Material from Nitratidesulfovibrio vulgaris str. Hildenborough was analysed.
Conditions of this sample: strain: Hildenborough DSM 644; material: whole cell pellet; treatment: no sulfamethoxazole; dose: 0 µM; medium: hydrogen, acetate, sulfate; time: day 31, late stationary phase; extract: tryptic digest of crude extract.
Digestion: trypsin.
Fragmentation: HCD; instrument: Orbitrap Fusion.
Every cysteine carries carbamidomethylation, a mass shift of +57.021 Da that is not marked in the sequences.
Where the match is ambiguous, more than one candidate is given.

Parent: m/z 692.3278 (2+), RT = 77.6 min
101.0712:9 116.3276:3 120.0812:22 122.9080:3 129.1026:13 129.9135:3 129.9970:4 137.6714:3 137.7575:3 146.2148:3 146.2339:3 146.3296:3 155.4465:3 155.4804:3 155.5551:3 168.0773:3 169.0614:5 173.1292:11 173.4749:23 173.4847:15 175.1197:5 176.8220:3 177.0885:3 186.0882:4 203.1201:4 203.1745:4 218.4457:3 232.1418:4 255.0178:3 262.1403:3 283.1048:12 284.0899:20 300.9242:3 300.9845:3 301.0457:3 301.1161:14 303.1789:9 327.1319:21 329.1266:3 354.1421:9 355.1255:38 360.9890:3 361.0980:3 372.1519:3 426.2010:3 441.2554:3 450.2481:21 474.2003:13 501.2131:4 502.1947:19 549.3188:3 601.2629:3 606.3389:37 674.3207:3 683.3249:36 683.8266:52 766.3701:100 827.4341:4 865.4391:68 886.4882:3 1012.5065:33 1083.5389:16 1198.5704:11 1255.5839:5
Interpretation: QGDAFVCGVFAGR
Estimated probability: 99%
Modified residues: only the fixed ones
Error: +0.7 ppm
Matched intensity: 75%
Backbone bonds with an ion: 12 of 12
Source protein: Translation initiation factor IF-2 (infB, Q72ER1)
Location: 782-794
Order taken from the database: none
Identified fragments:
* 766.37 = y7
* 865.44 = y8
* 683.83 = p-H2O^2+ iso1
* 355.13 = b4-NH3
* 606.34 = y6
* 683.32 = p-H2O^2+
* 1012.51 = y9
* 120.08 = F immonium
* 450.25 = y4
* 284.09 = b3-NH3
* 502.19 = b5-NH3
* 1083.54 = y10
* 301.12 = b3
* 283.10 = b3-H2O
* 1198.57 = y11
* 101.07 = a1
* 303.18 = y3
* 354.14 = b4-H2O
* 175.12 = y1
* 169.06 = b2-NH3
* 1255.58 = y12
* 501.21 = b5-H2O
* 186.09 = b2
* 232.14 = y2
* 601.26 = b6-NH3
* 372.15 = b4
* 168.08 = b2-H2O
* 549.32 = y5